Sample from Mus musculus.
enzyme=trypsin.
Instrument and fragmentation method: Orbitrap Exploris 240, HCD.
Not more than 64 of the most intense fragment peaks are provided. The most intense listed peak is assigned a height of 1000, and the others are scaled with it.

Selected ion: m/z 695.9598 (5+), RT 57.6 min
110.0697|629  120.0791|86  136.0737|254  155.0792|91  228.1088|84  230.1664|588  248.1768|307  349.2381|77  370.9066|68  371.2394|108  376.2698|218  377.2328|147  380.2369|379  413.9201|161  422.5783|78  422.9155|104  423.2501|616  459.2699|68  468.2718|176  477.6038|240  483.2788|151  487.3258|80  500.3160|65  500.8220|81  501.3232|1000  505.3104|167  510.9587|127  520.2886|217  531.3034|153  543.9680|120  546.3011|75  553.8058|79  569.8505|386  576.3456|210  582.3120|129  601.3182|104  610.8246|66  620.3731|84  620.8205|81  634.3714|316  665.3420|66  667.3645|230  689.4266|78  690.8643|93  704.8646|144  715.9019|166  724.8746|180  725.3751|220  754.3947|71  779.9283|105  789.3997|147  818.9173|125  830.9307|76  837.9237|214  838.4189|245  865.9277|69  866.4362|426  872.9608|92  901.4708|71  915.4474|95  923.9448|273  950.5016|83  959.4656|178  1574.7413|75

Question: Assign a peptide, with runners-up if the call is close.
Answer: [+229.1629]-FPGIK[+229.1629]HEYQAN[+0.9840]GPEDLNRTC[+57.0215]IAEK[+229.1629], secure

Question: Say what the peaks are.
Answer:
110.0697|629[immonium H]  120.0791|86[immonium F]  136.0737|254[immonium Y]  155.0792|91[PG internal]  228.1088|84[?]  230.1664|588[cleaved tag]  248.1768|307[?]  349.2381|77[a1]  370.9066|68[?]  371.2394|108[?]  376.2698|218[y1]  377.2328|147[b1]  380.2369|379[b6(3+)]  413.9201|161[?]  422.5783|78[?]  422.9155|104[?]  423.2501|616[b7(3+)]  459.2699|68[?]  468.2718|176[?]  477.6038|240[b8(3+)]  483.2788|151[?]  487.3258|80[?]  500.3160|65[?]  500.8220|81[?]  501.3232|1000[b5(2+)]  505.3104|167[y2]  510.9587|127[?]  520.2886|217[b9(3+)]  531.3034|153[b3]  543.9680|120[b10(3+)]  546.3011|75[?]  553.8058|79[y7(2+)]  569.8505|386[b6(2+)]  576.3456|210[y3]  582.3120|129[b11(3+)]  601.3182|104[b12(3+)]  610.8246|66[y8(2+)]  620.3731|84[?]  620.8205|81[?]  634.3714|316[b7(2+)]  665.3420|66[?]  667.3645|230[y9(2+)]  689.4266|78[y4]  690.8643|93[?]  704.8646|144[?]  715.9019|166[b8(2+)]  724.8746|180[y10(2+)]  725.3751|220[y10(2+) isotope]  754.3947|71[?]  779.9283|105[b9(2+)]  789.3997|147[y11(2+)]  818.9173|125[?]  830.9307|76[?]  837.9237|214[y12(2+)]  838.4189|245[y12(2+) isotope]  865.9277|69[?]  866.4362|426[y13(2+)]  872.9608|92[b11(2+)]  901.4708|71[b12(2+)]  915.4474|95[?]  923.9448|273[y14(2+)]  950.5016|83[y6]  959.4656|178[y15(2+)]  1574.7413|75[?]

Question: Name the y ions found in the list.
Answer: y1, y2, y3, y4, y6, y7, y8, y9, y10, y11, y12, y13, y14 and y15.

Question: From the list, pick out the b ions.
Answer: b1, b3, b5, b6, b7, b8, b9, b10, b11 and b12.

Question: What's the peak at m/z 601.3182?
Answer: m/z 601.3182 is labelled b12(3+), which refers to the first 12 residues (FPGIKHEYQANG), charge 3+.